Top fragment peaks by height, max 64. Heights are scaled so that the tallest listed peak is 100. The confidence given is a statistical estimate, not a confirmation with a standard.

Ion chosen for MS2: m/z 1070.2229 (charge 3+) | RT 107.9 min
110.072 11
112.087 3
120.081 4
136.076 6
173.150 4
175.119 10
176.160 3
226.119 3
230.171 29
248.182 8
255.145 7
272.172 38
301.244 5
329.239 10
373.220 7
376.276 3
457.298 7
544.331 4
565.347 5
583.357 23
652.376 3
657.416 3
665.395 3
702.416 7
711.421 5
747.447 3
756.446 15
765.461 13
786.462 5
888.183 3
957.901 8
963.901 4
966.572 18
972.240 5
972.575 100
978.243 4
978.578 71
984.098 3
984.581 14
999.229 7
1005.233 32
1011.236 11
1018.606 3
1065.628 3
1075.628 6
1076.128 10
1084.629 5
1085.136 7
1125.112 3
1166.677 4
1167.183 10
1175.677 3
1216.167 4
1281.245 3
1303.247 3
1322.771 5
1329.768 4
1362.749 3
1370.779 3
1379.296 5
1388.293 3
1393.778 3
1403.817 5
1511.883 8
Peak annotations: no ion series assigned
Possible sequences: not identified
Measured neutral mass: 3207.647 Da

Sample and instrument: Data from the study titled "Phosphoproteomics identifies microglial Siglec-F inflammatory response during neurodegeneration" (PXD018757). The biological source of the sample is Mus musculus. Sample conditions: method: TMT labelled, phosphopeptide enrichment, LC-MS/MS. Digestion: trypsin. For these spectra the fragmentation method was HCD.